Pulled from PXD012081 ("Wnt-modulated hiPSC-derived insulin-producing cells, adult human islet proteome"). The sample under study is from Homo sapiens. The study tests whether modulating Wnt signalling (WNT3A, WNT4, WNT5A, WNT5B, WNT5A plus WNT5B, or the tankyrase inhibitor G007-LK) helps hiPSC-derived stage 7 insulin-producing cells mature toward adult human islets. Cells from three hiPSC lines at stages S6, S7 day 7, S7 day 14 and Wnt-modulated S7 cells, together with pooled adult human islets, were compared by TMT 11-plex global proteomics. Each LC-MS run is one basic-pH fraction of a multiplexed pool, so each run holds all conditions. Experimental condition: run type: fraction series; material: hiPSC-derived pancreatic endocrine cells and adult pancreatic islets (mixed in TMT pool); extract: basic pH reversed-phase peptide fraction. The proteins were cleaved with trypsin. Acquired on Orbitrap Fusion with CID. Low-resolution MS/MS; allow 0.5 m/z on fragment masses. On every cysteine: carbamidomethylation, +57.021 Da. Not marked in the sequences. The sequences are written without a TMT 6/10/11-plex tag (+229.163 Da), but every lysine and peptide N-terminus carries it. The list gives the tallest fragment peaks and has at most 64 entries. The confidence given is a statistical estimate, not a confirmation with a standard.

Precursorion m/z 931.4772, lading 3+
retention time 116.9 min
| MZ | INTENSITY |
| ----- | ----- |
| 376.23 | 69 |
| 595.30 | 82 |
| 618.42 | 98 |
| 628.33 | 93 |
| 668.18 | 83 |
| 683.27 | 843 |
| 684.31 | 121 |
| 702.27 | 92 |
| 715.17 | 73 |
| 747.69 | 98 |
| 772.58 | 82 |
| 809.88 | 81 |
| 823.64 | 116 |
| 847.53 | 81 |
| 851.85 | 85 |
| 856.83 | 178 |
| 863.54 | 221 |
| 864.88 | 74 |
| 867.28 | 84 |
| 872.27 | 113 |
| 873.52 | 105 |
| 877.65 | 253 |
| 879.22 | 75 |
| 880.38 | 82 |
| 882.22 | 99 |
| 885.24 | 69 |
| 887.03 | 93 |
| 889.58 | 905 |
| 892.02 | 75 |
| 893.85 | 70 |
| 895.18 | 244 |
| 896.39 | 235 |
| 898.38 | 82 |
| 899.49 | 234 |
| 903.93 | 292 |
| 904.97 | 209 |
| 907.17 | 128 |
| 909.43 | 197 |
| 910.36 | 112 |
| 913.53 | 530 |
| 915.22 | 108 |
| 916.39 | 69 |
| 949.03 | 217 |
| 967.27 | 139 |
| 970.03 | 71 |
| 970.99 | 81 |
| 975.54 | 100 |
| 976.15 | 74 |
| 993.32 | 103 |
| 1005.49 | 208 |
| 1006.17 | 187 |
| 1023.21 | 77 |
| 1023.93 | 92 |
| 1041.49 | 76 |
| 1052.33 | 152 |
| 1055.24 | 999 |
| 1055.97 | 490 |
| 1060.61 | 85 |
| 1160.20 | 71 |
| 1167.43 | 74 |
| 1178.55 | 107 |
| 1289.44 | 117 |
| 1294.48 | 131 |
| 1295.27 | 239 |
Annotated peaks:
- 683.27: y6
- 967.27: y9 +ANV
- 1167.43: y11 +SL
- 863.54: b3 +KEM[Oxidation]
- 618.42: b7^2
- 856.83: b11^2
- 913.53: b12^2 +L
- 949.03: b13^2 +A
- 1006.17: b14^2 +N
- 1055.24: b15^2 +V
- 684.31: y6 iso1
Peptide call: KEM[Oxidation]SADVVCMSLANVPPGEQR (80%); else KEMSADVVCM[Oxidation]SLANVPPGEQR (15%)
From protein: Splicing factor 3B subunit 3 (SF3B3, Q15393) | Residues: 581-601 | Organism: Homo sapiens